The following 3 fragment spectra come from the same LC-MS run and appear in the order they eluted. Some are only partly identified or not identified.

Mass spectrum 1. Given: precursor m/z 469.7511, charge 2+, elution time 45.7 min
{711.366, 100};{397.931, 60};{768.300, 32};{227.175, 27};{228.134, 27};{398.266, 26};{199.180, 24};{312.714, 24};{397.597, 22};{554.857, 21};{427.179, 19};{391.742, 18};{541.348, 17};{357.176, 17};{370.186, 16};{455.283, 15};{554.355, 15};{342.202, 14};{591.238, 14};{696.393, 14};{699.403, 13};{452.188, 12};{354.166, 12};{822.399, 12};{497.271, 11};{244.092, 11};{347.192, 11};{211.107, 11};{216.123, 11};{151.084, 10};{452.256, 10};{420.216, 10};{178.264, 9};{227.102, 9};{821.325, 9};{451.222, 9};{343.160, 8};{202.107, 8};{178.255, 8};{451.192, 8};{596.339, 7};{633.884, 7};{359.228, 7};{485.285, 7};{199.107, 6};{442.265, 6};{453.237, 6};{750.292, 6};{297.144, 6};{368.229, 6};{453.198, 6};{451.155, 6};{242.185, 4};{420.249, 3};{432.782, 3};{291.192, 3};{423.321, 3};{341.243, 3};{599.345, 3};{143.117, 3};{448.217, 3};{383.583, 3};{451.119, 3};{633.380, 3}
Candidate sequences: {"VQDVEVHL": 0.95}
Fragment matches:
{711.366, 100} "y6";{397.931, 60} "none";{768.300, 32} "none";{227.175, 27} "none";{228.134, 27} "b2";{398.266, 26} "none";{199.180, 24} "none";{312.714, 24} "none";{397.597, 22} "none";{554.857, 21} "none";{427.179, 19} "none";{391.742, 18} "none";{541.348, 17} "none";{357.176, 17} "none";{370.186, 16} "none";{455.283, 15} "none";{554.355, 15} "none";{342.202, 14} "none";{591.238, 14} "none";{696.393, 14} "none";{699.403, 13} "none";{452.188, 12} "none";{354.166, 12} "none";{822.399, 12} "y7-NH3";{497.271, 11} "y4";{244.092, 11} "none";{347.192, 11} "none";{211.107, 11} "b2-NH3";{216.123, 11} "none";{151.084, 10} "none";{452.256, 10} "none";{420.216, 10} "y7²⁺";{178.264, 9} "none";{227.102, 9} "none";{821.325, 9} "none";{451.222, 9} "none";{343.160, 8} "b3";{202.107, 8} "none";{178.255, 8} "none";{451.192, 8} "none";{596.339, 7} "y5";{633.884, 7} "none";{359.228, 7} "none";{485.285, 7} "none";{199.107, 6} "none";{442.265, 6} "none";{453.237, 6} "none";{750.292, 6} "none";{297.144, 6} "none";{368.229, 6} "y3";{453.198, 6} "none";{451.155, 6} "none";{242.185, 4} "none";{420.249, 3} "none";{432.782, 3} "none";{291.192, 3} "none";{423.321, 3} "none";{341.243, 3} "none";{599.345, 3} "none";{143.117, 3} "none";{448.217, 3} "none";{383.583, 3} "none";{451.119, 3} "none";{633.380, 3} "none"

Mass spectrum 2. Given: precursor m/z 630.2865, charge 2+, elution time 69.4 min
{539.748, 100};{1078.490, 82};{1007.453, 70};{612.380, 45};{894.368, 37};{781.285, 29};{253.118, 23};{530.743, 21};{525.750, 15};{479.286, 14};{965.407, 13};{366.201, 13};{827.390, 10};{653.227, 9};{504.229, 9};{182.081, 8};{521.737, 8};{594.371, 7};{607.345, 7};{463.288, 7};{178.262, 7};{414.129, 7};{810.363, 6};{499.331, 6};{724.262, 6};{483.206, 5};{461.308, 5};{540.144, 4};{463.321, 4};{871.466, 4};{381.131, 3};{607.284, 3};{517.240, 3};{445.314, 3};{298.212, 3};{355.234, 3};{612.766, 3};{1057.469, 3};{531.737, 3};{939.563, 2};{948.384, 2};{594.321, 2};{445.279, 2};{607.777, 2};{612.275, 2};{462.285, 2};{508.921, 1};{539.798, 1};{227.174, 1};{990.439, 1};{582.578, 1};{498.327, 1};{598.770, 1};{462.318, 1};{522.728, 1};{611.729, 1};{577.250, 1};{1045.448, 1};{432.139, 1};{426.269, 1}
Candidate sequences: no reliable match

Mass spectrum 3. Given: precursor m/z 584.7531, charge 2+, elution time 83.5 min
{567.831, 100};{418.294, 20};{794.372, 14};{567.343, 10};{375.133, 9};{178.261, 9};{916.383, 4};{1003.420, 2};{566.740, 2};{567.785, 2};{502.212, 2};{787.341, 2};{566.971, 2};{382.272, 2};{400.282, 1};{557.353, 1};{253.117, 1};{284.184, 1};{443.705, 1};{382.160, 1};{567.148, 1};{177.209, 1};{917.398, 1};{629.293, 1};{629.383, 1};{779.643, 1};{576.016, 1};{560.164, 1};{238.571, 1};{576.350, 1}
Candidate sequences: {"(+42.01)-M(+15.99)NAPPAFESF": 0.90}
Fragment matches:
{567.831, 100} "none";{418.294, 20} "none";{794.372, 14} "y7";{567.343, 10} "none";{375.133, 9} "b3";{178.261, 9} "none";{916.383, 4} "b8";{1003.420, 2} "b9";{566.740, 2} "none";{567.785, 2} "none";{502.212, 2} "none";{787.341, 2} "b7";{566.971, 2} "none";{382.272, 2} "none";{400.282, 1} "none";{557.353, 1} "none";{253.117, 1} "y2";{284.184, 1} "none";{443.705, 1} "none";{382.160, 1} "y3";{567.148, 1} "none";{177.209, 1} "none";{917.398, 1} "none";{629.293, 1} "none";{629.383, 1} "none";{779.643, 1} "none";{576.016, 1} "none";{560.164, 1} "none";{238.571, 1} "none";{576.350, 1} "none"

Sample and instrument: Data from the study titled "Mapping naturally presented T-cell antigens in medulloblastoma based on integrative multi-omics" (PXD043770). The sample under study is from Homo sapiens. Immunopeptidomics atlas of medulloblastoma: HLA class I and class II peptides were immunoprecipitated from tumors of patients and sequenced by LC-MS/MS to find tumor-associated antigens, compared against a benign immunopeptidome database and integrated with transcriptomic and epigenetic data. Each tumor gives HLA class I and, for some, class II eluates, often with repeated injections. Conditions of this sample: material: brain tumor tissue; clinical group: medulloblastoma; extract: HLA class I immunoprecipitation (W6/32). Digestion enzyme: none used. How were the spectra acquired? On Orbitrap Fusion Lumos, using CID.